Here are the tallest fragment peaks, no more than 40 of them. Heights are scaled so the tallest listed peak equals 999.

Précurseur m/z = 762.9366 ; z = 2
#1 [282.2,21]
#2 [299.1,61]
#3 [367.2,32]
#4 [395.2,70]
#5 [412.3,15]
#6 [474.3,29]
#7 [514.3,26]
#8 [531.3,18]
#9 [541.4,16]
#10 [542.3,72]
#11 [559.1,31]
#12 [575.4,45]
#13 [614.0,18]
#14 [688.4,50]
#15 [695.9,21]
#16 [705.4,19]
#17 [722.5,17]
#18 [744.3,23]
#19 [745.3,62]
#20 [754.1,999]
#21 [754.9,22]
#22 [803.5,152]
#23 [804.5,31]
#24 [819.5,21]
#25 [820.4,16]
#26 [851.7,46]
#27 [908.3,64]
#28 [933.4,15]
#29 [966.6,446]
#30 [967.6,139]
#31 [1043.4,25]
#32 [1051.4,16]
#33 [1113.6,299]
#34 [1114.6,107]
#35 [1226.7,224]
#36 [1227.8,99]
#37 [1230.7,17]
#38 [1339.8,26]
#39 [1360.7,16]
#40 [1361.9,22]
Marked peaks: y(4) (474.3), y(5) +T (575.4), y(6) +I (688.4), y(7) +D (803.5), y(8) +Y (966.6), y(9) +F (1113.6), y(10) +L (1226.7), y(11) +I (1339.8), b(3) +QGI (299.1), b(4) +L (412.3), b(6) +FY (722.5), b(3)-NH3 (282.2), b(4)-NH3 (395.2), b(5)-H2O (541.4), b(5)-NH3 (542.3), b(6)-NH3 (705.4), b(7)-H2O (819.5), b(8)-NH3 (933.4), b(12)-NH3 (1361.9), parent-H2O^2 (754.1), y(7)+i (804.5), y(8)+i (967.6), y(9)+i (1114.6), y(10)+i (1227.8)
Peptide call: QGILFYDITTLLK
Confidence in the match: almost certain, 99%
Other candidates: n/a
PTMs: none; Formula: C73H117N15O20; Theoretical neutral mass: 1523.8599 Da; Mass error: -0.8 ppm; Share of listed intensity explained: 87%; Backbone bonds with an ion: 8 of 12; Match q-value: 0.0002; Neutral mass: 1523.859 Da; Order taken from the database: Q1-G2, T10-K13

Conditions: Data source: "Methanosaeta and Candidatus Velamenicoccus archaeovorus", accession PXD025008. Recorded for this sample: run type: fraction series; organism: Methanosaeta and Candidatus Velamenicoccus archaeovorus (enrichment culture); material: cells; medium: methanogenic medium with limonene as carbon source; extract: 10 000 S pellet (10kS cells); fraction: gel slice 02. The digesting enzyme was trypsin. These are CID spectra acquired on LTQ Orbitrap Velos. The fragment scans are low resolution (about ±0.5 m/z).